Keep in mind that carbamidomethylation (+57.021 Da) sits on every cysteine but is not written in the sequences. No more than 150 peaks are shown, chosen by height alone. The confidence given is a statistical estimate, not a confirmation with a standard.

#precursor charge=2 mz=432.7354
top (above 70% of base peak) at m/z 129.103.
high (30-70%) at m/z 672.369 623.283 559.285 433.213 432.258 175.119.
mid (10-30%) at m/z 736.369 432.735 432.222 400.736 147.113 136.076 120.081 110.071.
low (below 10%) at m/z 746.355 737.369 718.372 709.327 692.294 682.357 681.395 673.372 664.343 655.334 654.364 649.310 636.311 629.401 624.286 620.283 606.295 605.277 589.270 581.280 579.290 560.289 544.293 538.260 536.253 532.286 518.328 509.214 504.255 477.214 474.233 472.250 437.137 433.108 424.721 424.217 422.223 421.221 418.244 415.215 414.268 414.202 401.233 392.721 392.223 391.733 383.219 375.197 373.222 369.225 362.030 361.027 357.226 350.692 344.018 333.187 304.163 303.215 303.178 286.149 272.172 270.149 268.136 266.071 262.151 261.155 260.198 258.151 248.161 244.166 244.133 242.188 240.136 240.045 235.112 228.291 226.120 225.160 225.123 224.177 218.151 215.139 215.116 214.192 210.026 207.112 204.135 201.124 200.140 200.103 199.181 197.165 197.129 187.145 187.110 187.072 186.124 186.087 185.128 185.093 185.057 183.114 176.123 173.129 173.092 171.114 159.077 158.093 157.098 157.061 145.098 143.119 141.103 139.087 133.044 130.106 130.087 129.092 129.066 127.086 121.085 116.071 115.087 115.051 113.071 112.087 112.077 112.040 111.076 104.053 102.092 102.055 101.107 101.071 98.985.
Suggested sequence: KLSDVM[+15.9949]R
Probability correct: 98%
PTMs: oxidation on M6 | Calculated monoisotopic mass: 863.4535 Da | Explained intensity: 34% | Cleavages seen: 5 of 6 | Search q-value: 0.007 | From protein: Ribosomal protein L15 (RpL15, Q5UAS3) | Organism: Bombyx mori | Observed mass: 863.456 Da
Peak assignments: [(101.11, "a1+"), (104.05, "Imm-M"), (112.09, "Imm-R-NH3"), (158.09, "y1-NH3+"), (175.12, "y1+"), (176.12, "y1+ M+1"), (214.19, "a2+"), (224.18, "b2-H2O+"), (225.16, "b2-NH3+"), (242.19, "b2+"), (357.23, "y3-CH4SO+"), (400.74, "parent-CH4SO++"), (421.22, "y3+"), (422.22, "y3+ M+1"), (424.22, "parent-NH3++"), (424.72, "parent-NH3++ M+1"), (432.74, "parent++"), (472.25, "y4-CH4SO+"), (536.25, "y4+"), (559.29, "y5-CH4SO+"), (560.29, "y5-CH4SO+ M+1"), (605.28, "y5-H2O+"), (623.28, "y5+"), (624.29, "y5+ M+1"), (672.37, "y6-CH4SO+"), (673.37, "y6-CH4SO+ M+1"), (736.37, "y6+"), (737.37, "y6+ M+1")]

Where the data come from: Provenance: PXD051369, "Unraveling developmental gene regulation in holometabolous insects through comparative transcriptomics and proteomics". Sample: Bombyx mori. Sample details: material: whole animal; time: pupa, day 3 post-pupation; stage: pupa. Proteins were digested with trypsin. Spectra from Orbitrap Exploris 480, fragmentation method HCD.